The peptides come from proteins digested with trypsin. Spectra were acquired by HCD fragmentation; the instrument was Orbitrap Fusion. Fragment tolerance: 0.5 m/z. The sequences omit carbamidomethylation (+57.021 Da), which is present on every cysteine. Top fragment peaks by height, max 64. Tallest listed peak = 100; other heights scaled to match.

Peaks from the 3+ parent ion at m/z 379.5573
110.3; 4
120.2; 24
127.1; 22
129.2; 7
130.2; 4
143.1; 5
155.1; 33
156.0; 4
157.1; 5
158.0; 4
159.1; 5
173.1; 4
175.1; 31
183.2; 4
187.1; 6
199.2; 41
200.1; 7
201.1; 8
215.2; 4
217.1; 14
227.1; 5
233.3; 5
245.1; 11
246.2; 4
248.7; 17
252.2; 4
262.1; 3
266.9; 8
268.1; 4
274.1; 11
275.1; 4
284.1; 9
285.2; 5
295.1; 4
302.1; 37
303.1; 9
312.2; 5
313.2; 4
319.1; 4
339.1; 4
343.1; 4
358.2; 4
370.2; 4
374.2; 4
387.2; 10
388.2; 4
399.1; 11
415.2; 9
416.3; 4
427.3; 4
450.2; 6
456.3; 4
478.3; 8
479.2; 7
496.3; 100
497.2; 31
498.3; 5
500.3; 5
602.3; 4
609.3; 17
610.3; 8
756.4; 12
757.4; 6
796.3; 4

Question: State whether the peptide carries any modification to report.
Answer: None.

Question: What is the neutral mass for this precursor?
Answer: The neutral mass is 1135.650 Da, from (m/z − 1.00728) × 3.

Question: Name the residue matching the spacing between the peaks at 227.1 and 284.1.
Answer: The spacing comes out at 57.0. That corresponds to glycine (G), residue mass 57.0.

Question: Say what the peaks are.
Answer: 175.1 y1 +R, 312.2 y2 +H, 399.1 y3 +S, 496.3 y4 +P, 248.7 y4²⁺, 609.3 y5 +L, 756.4 y6 +F, 427.3 y7²⁺ +P, 227.1 b2 +LI, 284.1 b3 +G, 295.1 y2-NH3, 478.3 y4-H2O, 199.2 a2, 120.2 F immonium, 497.2 y4 iso1, 610.3 y5 iso1, 757.4 y6 iso1

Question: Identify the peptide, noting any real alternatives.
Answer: {"LIGPFLPSHR": "99%"}

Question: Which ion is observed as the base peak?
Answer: The ion y4 accounts for m/z 496.3: the last 4 residues (PSHR), charge 1+.